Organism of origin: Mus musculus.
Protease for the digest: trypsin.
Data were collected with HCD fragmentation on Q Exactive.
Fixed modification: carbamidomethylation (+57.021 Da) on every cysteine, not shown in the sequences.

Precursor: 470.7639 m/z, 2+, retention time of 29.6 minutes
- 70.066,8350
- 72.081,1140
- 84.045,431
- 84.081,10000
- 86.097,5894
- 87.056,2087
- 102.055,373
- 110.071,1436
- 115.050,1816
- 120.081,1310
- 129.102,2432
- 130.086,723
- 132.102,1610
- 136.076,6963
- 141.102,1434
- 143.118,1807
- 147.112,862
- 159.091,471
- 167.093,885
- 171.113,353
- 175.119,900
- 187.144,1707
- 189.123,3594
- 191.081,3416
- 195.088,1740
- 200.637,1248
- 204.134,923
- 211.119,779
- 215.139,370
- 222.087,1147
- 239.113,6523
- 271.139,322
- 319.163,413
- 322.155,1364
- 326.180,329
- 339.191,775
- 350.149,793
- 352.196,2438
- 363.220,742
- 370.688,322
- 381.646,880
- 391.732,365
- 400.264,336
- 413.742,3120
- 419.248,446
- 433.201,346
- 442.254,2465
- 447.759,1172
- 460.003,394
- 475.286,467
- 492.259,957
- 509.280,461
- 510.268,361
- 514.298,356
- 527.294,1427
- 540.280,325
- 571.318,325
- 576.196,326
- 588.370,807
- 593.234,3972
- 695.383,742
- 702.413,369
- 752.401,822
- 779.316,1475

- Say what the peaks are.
  132.10 -> y1, 189.12 -> y2, 702.41 -> y6, 239.11 -> b2, 352.20 -> b3, 510.27 -> b5, 752.40 -> b6, 171.11 -> y2-H2O, 514.30 -> y4-H2O, 571.32 -> y5-H2O, 492.26 -> b5-H2O, 211.12 -> a2, 86.10 -> Imm-L/I, 110.07 -> Imm-H

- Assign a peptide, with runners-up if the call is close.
  THLGTK(+114.04)GL
Probability: 0.99

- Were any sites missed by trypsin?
  The peptide contains none.

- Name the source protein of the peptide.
  Transcription factor Sp2 (Sp2, Q9D2H6), residues 605 to 612.